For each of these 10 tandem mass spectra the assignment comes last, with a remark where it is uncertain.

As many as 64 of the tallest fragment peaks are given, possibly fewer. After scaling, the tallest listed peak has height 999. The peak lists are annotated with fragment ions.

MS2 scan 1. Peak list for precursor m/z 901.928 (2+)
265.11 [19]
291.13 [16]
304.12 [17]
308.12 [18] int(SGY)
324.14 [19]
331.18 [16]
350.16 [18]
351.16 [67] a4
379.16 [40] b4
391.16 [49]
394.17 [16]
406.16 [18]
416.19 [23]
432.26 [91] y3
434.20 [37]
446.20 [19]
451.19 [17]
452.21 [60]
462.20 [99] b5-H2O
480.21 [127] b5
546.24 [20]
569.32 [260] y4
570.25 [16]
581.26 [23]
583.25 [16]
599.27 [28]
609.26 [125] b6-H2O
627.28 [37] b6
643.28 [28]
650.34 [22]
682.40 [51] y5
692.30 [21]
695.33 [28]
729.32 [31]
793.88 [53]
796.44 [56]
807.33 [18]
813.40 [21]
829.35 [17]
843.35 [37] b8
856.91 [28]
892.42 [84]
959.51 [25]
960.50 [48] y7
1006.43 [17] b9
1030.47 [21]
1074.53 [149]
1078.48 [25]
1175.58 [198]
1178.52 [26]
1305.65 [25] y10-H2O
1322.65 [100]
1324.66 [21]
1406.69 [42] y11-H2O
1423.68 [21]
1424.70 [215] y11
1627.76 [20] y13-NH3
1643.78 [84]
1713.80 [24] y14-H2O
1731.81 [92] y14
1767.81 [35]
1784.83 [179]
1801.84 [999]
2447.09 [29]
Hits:
  ASGYTFTDYDIHWVK - likely

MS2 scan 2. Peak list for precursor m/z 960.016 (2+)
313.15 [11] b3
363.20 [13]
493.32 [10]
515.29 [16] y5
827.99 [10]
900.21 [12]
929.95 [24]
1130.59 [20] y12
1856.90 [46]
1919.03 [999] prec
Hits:
  SPQLLIHGATSLADGVPSR - possible

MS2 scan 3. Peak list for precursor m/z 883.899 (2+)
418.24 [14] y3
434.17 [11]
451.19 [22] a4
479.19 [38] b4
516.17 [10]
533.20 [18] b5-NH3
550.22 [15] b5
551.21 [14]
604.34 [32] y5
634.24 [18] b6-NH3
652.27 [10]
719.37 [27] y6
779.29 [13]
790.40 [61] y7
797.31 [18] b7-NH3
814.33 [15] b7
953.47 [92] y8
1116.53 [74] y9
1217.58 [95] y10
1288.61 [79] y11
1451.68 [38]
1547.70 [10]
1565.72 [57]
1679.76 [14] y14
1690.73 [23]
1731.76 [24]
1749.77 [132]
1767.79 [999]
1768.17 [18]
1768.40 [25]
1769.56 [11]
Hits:
  SYNNATYYADSVKDR - likely

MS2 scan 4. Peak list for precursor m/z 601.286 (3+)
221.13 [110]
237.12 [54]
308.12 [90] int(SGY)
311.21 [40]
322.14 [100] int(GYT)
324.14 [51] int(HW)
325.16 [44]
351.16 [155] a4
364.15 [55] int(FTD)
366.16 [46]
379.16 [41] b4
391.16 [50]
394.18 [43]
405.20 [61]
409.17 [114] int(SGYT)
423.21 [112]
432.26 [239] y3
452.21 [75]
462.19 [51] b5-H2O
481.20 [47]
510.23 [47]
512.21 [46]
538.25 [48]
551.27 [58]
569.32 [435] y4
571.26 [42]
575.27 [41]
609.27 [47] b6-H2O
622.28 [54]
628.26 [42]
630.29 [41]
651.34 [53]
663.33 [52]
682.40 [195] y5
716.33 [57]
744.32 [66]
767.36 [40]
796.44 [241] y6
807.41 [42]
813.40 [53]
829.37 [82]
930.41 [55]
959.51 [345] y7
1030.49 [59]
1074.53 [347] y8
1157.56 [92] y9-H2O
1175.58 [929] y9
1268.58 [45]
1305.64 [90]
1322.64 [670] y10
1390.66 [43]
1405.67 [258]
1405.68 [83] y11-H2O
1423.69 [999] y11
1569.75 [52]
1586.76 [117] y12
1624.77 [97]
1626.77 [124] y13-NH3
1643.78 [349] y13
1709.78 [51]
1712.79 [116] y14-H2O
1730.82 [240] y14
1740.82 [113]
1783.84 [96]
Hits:
  ASGYTFTDYNIHWVK - likely

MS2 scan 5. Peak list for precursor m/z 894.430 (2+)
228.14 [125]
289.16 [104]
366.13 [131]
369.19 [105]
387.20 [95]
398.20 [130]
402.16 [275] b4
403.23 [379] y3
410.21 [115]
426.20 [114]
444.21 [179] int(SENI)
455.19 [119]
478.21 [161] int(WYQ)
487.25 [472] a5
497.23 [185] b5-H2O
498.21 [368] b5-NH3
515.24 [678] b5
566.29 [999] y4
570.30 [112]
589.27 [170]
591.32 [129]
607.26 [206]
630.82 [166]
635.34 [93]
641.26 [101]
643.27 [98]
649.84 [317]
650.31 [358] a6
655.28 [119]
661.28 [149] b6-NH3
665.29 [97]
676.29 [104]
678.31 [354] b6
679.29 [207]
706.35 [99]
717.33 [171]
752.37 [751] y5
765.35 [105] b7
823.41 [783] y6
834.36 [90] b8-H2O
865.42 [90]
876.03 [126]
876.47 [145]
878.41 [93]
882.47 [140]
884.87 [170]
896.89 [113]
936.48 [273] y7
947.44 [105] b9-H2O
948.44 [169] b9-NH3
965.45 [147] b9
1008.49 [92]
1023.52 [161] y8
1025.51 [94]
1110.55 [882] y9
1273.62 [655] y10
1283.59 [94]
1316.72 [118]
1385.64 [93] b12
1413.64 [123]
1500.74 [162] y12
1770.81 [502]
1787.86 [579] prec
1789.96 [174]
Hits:
  ASENIYSSLAWYQQK - likely

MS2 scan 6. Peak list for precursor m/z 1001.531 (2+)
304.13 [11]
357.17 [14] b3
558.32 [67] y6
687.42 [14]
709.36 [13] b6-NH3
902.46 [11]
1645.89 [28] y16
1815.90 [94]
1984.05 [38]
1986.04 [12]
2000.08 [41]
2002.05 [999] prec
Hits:
  EVQLQQSGAEFVKPGASVK - possible

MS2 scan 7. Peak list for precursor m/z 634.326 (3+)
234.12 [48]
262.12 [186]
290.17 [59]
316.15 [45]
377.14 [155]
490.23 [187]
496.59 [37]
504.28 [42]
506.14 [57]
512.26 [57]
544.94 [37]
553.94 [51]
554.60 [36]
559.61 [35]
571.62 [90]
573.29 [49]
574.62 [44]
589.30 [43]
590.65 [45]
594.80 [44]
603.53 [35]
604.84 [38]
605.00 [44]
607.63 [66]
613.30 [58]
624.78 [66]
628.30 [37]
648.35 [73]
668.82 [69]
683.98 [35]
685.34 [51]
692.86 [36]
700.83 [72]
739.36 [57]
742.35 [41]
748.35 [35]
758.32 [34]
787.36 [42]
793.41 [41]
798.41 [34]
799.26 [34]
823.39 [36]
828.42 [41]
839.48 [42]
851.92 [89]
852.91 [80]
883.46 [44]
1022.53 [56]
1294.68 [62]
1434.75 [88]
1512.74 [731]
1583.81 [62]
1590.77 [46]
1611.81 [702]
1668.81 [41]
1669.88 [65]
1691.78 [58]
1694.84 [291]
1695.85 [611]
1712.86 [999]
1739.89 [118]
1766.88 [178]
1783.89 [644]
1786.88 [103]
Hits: no peptide assigned

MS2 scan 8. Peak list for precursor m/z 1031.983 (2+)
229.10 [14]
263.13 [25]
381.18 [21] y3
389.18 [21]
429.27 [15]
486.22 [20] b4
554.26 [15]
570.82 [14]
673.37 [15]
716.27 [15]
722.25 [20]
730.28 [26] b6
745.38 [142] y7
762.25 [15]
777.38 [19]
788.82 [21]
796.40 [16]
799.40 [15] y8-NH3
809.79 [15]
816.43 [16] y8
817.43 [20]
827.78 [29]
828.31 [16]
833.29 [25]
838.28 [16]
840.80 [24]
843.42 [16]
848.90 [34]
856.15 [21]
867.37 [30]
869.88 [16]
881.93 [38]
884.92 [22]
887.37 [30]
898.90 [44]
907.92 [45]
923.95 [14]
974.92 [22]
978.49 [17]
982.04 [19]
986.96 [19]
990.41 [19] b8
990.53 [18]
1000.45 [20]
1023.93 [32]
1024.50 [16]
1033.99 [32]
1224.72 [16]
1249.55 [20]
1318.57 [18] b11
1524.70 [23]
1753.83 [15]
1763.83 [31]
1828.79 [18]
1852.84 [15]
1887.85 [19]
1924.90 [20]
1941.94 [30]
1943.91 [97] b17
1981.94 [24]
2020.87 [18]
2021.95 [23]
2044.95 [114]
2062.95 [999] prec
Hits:
  NEEIDEM(ox)IKEAPGPINFT - likely

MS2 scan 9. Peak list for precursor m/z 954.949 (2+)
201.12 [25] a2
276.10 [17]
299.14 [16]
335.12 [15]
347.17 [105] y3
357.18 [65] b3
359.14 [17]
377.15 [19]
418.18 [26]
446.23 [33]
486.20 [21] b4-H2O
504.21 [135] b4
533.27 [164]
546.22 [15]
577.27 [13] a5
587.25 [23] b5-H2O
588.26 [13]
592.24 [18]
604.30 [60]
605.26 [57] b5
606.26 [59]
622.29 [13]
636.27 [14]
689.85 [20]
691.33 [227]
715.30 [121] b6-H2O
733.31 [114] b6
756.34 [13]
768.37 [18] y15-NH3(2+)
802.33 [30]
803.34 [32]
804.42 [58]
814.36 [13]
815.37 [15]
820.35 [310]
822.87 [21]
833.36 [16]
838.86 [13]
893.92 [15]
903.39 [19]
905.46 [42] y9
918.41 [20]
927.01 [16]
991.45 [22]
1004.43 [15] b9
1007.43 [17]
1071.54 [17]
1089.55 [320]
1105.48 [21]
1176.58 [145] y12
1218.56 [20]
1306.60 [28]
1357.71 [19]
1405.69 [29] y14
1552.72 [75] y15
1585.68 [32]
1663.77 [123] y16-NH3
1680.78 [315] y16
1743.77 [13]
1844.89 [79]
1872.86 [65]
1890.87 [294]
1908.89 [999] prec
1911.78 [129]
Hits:
  DIQM(ox)TQTTS(-h2o)SLSASLGDR - unlikely
  DIQM(ox)TQT(-h2o)TSSLSASLGDR - unlikely
  DIQM(ox)TQTT(-h2o)SSLSASLGDR - unlikely
Positional isomers that this scan does not fully resolve.

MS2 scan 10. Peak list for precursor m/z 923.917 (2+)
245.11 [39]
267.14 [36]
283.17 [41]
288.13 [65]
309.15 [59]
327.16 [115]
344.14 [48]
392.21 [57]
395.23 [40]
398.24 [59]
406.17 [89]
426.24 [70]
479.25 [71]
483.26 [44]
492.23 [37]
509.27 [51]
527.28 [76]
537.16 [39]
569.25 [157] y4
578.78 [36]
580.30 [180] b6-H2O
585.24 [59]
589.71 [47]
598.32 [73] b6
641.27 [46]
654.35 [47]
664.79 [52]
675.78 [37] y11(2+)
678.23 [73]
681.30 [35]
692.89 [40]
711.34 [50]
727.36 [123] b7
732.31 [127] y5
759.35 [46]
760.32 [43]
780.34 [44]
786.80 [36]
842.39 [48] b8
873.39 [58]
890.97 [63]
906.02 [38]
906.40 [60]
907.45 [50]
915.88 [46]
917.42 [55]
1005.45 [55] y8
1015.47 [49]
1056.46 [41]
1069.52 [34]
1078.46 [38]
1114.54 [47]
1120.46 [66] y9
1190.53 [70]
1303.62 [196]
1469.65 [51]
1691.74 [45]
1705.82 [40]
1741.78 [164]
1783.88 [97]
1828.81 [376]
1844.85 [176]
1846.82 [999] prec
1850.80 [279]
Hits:
  LNS(-h2o)VTTEDTATYYC(cam)AR - unlikely
  LNSVT(-h2o)TEDTATYYC(cam)AR - unlikely
Positional isomers that this scan does not fully resolve.

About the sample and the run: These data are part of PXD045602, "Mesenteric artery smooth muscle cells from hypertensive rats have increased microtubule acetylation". Sample from Rattus norvegicus. The study asks whether microtubule acetylation in mesenteric artery smooth muscle is altered in spontaneously hypertensive rats compared with normotensive rats. Mesenteric arteries were immunoprecipitated with anti-acetylated tubulin antibodies and analysed by mass spectrometry. Functional tests used the HDAC-6 inhibitor tubacin. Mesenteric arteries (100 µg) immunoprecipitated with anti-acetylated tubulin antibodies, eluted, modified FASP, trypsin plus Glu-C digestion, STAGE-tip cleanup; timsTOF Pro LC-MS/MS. The digest was prepared with trypsin. Instrument | timsTOF Pro. These are deconvoluted peaks, so an ion of higher charge, the precursor included, can appear at its 1+ m/z.